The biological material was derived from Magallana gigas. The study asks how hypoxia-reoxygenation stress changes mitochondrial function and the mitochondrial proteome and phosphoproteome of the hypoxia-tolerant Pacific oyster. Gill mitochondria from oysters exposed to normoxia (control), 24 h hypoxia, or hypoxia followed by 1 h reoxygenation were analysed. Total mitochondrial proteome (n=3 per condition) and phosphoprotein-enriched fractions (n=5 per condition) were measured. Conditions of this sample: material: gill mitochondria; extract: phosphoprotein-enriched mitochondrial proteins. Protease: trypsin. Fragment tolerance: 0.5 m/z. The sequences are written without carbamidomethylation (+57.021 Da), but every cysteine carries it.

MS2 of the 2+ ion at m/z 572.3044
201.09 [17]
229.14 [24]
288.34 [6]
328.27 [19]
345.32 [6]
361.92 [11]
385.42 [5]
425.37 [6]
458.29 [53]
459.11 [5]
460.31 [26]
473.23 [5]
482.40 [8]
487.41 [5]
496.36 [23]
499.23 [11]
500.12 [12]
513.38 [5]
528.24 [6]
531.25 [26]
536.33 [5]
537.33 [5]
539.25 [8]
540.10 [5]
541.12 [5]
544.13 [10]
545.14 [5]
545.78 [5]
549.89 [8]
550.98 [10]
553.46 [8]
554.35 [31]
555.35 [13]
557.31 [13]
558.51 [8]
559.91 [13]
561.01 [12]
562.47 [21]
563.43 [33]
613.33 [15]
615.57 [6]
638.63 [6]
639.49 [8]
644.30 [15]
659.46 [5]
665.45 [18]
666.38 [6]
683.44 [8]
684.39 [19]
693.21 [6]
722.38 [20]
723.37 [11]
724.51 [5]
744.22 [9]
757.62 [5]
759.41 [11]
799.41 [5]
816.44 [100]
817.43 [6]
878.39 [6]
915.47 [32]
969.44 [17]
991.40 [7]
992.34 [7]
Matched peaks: a2 (201.09) | b2 (229.14) | b3 (328.27) | y3 (345.32) | y9 2+ (458.29) | y4 (460.31) | b5 (500.12) | y5-H2O (513.38) | y5 (531.25) | parent-H2O 2+ (563.43) | b6 (613.33) | y6 (644.30) | b7 (684.39) | y7 (759.41) | y8 (816.44) | y8 isotope (817.43) | y9 (915.47) | b10 (969.44)
Candidate: DLVGDLADAVR, confident
Calculated monoisotopic mass: 1142.5932 Da | Mass error: +1.0 ppm | Share of listed intensity explained: 51% | Backbone bonds with an ion: 8 of 10 | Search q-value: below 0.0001